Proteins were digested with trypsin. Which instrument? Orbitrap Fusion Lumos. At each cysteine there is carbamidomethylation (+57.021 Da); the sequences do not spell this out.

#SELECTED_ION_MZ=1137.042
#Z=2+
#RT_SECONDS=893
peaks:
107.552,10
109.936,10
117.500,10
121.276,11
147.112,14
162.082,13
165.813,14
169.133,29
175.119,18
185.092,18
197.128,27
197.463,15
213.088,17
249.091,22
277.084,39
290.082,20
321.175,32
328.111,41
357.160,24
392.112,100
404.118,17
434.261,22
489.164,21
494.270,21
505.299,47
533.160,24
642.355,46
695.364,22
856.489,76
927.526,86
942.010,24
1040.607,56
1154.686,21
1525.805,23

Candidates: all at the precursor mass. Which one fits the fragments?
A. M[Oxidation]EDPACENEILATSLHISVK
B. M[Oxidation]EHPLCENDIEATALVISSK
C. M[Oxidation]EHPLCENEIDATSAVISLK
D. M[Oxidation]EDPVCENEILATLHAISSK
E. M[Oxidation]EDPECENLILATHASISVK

Option: D; peptide: M[Oxidation]EDPVCENEILATLHAISSK. Matched b and y fragment ions: 4 for A, 4 for B, 2 for C, 12 for D and 4 for E.

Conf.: 99%
Labelled peaks: y(1) 147.112, int(PV-CO) 169.133, int(PV) 197.128, b(2)-CH4SO 213.088, a(2) 249.091, b(2) 277.084, int(CE) 290.082, y(3) 321.175, b(3)-CH4SO 328.111, int(PVC) 357.160, b(3) 392.112, y(4) 434.261, b(4) 489.164, y(5) 505.299, y(6) 642.355, y(8) 856.489, y(9) 927.526, y(10) 1040.607, y(14) 1525.805